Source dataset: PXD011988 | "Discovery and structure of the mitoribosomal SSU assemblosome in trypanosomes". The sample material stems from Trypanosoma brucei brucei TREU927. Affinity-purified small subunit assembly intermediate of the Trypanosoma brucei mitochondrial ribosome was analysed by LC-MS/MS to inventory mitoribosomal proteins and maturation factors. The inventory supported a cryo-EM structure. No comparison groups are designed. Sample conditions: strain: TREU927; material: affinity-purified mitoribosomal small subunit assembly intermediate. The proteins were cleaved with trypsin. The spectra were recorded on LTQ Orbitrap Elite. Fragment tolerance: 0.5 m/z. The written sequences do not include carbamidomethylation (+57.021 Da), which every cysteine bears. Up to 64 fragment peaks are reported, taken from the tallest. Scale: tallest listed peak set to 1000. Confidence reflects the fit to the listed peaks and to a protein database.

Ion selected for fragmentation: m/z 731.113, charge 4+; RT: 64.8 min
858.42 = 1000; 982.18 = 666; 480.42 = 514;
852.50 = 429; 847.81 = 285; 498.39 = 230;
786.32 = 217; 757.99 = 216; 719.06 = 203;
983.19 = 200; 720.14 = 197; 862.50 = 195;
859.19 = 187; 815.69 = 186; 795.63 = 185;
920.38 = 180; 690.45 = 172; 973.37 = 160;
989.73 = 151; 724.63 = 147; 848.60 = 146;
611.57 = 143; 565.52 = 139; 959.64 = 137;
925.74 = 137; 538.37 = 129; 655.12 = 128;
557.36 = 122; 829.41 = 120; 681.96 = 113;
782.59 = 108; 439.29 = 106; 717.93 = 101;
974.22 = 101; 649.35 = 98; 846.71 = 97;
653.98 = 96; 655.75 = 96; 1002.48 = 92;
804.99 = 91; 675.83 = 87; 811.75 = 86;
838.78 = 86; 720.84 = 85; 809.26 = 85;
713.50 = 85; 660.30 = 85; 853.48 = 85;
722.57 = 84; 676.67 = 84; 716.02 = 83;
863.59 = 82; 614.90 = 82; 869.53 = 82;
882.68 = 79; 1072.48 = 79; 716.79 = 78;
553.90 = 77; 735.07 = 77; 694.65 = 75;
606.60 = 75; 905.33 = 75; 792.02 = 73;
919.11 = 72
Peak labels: 439.29 y3 +TYR | 538.37 y4 +V | 862.50 y7 +PNL | 959.64 y8 +P | 480.42 y8++ | 905.33 y15++ | 858.42 y21+++ | 557.36 b8++ | 614.90 b9++ +D | 804.99 b12++ +VQD(+37.95) | 982.18 b15++ +ILQ | 863.59 y7 isotope
Peptide: YWEIIRDHDVQDILQPPNLVTYR and a calcium ion in place of two protons (+37.947 Da), position not fixed by the fragments - 90%
Precursor neutral mass: 2920.423 Da